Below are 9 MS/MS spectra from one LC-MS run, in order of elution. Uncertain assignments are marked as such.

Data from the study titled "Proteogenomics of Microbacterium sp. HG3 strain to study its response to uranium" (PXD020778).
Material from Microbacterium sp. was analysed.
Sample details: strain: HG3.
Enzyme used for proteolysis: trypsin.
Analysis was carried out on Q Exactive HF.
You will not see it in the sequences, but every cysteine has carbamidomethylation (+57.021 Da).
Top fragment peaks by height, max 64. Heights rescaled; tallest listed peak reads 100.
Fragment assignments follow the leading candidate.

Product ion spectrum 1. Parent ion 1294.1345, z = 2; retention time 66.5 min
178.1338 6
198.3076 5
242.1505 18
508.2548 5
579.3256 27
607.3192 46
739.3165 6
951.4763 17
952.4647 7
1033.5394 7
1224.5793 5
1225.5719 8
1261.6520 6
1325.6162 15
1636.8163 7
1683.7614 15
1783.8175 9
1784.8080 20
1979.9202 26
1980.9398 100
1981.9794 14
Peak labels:
739.32: y5
951.48: y7 +LV
1224.58: y10 +GTD
1325.62: y11 +T
1783.82: y15
1979.92: y17 +PV
242.15: b2 +LQ
607.32: b5 +VEH
1033.54: b9
1261.65: b11 +EV
579.33: a5
1225.57: y10 13C
1784.81: y15 13C
1980.94: y17 13C
Interpretation: LQVEHPVTEEVTGTDLVCEQFR selected as M+1 (confidence 0.90)

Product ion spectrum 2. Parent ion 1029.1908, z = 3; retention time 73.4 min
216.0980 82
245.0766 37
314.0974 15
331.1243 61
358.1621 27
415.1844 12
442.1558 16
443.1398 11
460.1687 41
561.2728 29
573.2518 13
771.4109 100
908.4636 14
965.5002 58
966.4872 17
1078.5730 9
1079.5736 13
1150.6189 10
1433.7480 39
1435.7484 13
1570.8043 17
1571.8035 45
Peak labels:
561.27: y6
771.41: y8 +PI
908.46: y9 +H
965.50: y10 +G
1078.57: y11 +I
1433.75: y16
1570.80: y17 +H
216.10: b2 +SQ
331.12: b3 +D
460.17: b4 +E
573.25: b5 +L
314.10: b3-NH3
442.16: b4-H2O
443.14: b4-NH3
245.08: int(DE)
358.16: int(DEL)
415.18: int(DELG)
1079.57: y11 13C
1571.80: y17 13C
Interpretation: SQDELGIDESIVNIHGGGIAIGHPIGASGNR selected as M+2 (confidence 0.80); else another sequence or form (confidence 0.20)

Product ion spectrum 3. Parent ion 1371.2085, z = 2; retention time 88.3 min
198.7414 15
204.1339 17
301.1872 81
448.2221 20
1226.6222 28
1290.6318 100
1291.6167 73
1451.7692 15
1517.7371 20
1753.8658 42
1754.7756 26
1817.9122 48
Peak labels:
204.13: y2 +GK
301.19: y3 +P
448.22: y4 +M[Oxidation]
1517.74: y15
1226.62: y13-CH4SO
Interpretation: LLSSGPQAGLGEINLPAMQAGSSIM[Oxidation]PGK selected as M+1 (confidence 0.55); else another sequence or form (confidence 0.45)

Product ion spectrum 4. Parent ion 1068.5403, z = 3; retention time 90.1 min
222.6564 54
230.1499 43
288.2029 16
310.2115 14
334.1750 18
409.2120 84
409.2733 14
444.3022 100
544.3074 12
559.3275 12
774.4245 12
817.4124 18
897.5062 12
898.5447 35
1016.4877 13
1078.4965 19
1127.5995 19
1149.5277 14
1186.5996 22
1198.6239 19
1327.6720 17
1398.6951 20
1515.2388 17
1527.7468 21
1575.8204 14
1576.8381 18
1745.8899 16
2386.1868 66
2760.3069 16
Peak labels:
444.30: y3 +LRR
222.66: y3++
559.33: y4 +D
817.41: y6 +EE
409.21: y6++
334.18: b3 +LGY
544.31: b5 +PL
898.54: b8 +VVR
1575.82: b15
2386.19: b23
1149.53: y9-NH3
310.21: int(PLV)
Interpretation: LGYPLVVRPSFTMGGLGSGFAYDEEDLRR selected as M+1 (confidence 0.90)

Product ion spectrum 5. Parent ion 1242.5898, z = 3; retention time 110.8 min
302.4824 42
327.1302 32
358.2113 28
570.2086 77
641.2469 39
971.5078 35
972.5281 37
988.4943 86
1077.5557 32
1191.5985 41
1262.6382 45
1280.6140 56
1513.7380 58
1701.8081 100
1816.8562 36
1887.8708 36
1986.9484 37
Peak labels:
1077.56: y10
1191.60: y12 +GG
1262.64: y13 +A
1513.74: y16 +GGH
1701.81: y18 +GM
1816.86: y19 +D
1887.87: y20 +A
1986.95: y21 +V
327.13: b3-H2O
570.21: b5-H2O
641.25: b6-H2O
358.21: int(PLF)
Interpretation: ETNQDAFLADYPLFIVADGMGGHAGGEIASQSTVSR selected as M+1 (confidence 0.60); else another sequence or form (confidence 0.40)

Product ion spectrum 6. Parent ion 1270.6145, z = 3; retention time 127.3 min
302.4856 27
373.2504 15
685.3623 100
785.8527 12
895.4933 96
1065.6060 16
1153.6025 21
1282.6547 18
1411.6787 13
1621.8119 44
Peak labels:
373.25: y3 +VVR
1153.60: y10
1282.65: y11 +E
1411.68: y12 +E
1621.81: y14 +PL
Interpretation: LGTDYVDLYQAHRFDYETPLEETFQAFADVVR selected as M+1 (confidence 0.60); else another sequence or form (confidence 0.40)

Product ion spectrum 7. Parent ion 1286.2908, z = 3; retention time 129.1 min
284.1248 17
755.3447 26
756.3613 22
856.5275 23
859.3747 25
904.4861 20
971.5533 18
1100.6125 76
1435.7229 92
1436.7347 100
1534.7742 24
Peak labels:
904.49: y8
1100.61: y10 +PV
1435.72: y13 +GDY
1534.77: y14 +V
859.37: b9
284.12: b3-H2O
1436.73: y13 13C
Interpretation: AETSDVANAVLDGADAVM[Oxidation]LSGETSVGDYPVVVVETMAR selected as M+2 (confidence 0.60); else another sequence or form (confidence 0.40)

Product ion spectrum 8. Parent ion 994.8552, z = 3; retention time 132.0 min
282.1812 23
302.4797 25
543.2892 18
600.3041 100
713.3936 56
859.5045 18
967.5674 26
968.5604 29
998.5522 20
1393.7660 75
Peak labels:
600.30: y7
713.39: y8 +I
998.55: y11 +TAL
1393.77: y16
282.18: int(IPA)
Interpretation: DYSSEVAIGPVDLEIPAGGITALIGPNGAGK selected as M+1 (confidence 0.60); else another sequence or form (confidence 0.40)

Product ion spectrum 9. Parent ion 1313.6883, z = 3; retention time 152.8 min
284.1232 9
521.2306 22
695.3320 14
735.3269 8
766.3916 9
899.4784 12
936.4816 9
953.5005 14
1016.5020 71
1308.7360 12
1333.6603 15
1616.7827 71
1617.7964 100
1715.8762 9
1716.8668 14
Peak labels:
521.23: y3 +WCR
735.33: y5 +VD
1016.50: y8 +PAI
1333.66: y11 +GFL
1616.78: y14 +PAD
1715.88: y15 +V
284.12: int(PAD)
1617.80: y14 13C
1716.87: y15 13C
Interpretation: QIGAENLAAVIIEPIQGEGGFIVPADGFLPAIVDWCR selected as M+3 (confidence 0.55); else another sequence or form (confidence 0.45)